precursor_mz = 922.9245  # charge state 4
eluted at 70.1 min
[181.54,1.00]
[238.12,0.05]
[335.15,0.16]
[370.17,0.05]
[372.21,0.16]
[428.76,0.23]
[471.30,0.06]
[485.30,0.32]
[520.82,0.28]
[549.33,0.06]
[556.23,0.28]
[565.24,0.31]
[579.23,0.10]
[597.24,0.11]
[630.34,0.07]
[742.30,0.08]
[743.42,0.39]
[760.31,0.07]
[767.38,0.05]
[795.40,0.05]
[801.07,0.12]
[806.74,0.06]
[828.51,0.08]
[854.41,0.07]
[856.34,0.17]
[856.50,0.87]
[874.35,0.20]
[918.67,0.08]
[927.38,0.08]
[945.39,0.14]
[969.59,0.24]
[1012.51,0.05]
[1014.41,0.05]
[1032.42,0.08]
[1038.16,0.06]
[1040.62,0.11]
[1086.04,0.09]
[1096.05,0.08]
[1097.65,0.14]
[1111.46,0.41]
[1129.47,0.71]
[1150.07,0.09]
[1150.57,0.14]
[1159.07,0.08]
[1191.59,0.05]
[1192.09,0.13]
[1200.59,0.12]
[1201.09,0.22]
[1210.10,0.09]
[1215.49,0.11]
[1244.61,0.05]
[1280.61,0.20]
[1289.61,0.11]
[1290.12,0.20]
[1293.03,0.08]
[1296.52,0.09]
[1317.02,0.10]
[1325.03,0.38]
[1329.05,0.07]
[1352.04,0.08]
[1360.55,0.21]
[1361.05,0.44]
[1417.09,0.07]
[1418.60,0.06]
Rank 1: RPYGVGLLIAGYD(-18.01)DM(+15.99)GPHIFQTC(+57.02)PSANYFDC(+57.02)R (20%); alternatively RPYGVGLLIAGYDD(-18.01)M(+15.99)GPHIFQTC(+57.02)PSANYFDC(+57.02)R (20%)
The doubt is over which residue is modified.
Peak labels for the first candidate:
856.50  b(8)
1129.47  y(9)
1361.05  y(23)(2+)+i
1111.46  y(9)-18
743.42  b(7)
1325.03  y(22)(2+)
485.30  b(9)(2+)
565.24  y(9)(2+)
556.23  y(9)-18(2+)
520.82  b(10)(2+)
969.59  b(9)
428.76  b(8)(2+)
1201.09  b(22)(2+)+i
1360.55  y(23)(2+)
1280.61  b(23)(2+)
874.35  y(6)
856.34  y(6)-18
372.21  b(7)(2+)
335.15  y(2)
945.39  y(7)
1097.65  b(11)
1150.57  b(21)(2+)+i
1192.09  b(22)-17(2+)
1200.59  b(22)(2+)
1040.62  b(10)
597.24  y(4)
579.23  y(4)-18
1086.04  b(20)(2+)
1150.07  b(21)(2+)
1296.52  y(21)(2+)
1293.03  y(22)-64(2+)
927.38  y(7)-18
742.30  y(5)-18
828.51  a(8)
918.67  prec-17(4+)
1352.04  y(23)-17(2+)
1032.42  y(8)
630.34  b(6)
1417.09  y(24)(2+)
760.31  y(5)
549.33  b(11)(2+)
1012.51  b(19)(2+)
1014.41  y(8)-18
370.17  int(PSAN)
1191.59  b(22)-18(2+)

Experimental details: Sample species: Homo sapiens. Experimental condition: strain: HCT116; material: cells; genotype: RPN11 biotin-TEV tagged knock-in; treatment: in situ SDA UV crosslinking. Digested with trypsin. Acquisition instrument: Orbitrap Eclipse.